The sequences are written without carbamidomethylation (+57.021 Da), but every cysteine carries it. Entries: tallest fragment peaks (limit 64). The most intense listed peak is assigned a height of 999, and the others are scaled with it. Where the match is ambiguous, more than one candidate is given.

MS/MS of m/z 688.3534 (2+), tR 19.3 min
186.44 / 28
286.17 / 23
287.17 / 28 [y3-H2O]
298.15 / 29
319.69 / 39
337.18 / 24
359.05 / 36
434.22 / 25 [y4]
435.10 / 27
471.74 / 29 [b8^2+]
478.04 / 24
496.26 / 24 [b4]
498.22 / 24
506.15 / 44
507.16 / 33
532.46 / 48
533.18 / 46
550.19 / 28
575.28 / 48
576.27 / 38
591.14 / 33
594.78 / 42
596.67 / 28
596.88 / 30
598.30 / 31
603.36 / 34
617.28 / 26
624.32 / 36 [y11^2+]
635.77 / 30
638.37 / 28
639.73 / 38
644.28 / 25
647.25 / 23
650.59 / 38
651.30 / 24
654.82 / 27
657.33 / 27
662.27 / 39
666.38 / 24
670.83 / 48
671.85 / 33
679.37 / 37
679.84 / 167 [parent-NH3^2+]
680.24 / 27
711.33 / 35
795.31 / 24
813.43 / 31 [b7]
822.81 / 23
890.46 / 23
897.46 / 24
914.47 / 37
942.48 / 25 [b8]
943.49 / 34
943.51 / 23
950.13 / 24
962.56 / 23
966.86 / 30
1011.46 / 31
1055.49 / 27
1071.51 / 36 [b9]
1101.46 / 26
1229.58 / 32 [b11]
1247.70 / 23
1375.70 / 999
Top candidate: QRPNGIFEETGK
P(correct): 90%
Modifications: none; Chemical formula: C59H94N18O20; Theoretical neutral mass: 1374.6892 Da; Precursor error: +2.2 ppm; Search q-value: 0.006; Precursor neutral mass: 1374.692 Da; Residues whose order the peaks leave open: R2-N4, G5-F7, T10-G11

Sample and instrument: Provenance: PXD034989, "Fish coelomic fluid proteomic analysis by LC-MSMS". The study characterises the proteome of rainbow trout coelomic fluid and looks for proteins that explain why salmonid eggs stay viable after ovulation. Coelomic fluid from three salmonid species was compared with ovarian fluid from non-salmonid fishes. Rainbow trout coelomic fluid was also fractionated by gel filtration and anion exchange, and the fractions that preserved egg viability were analysed. Protease used: trypsin. The mass spectrometer was timsTOF Pro.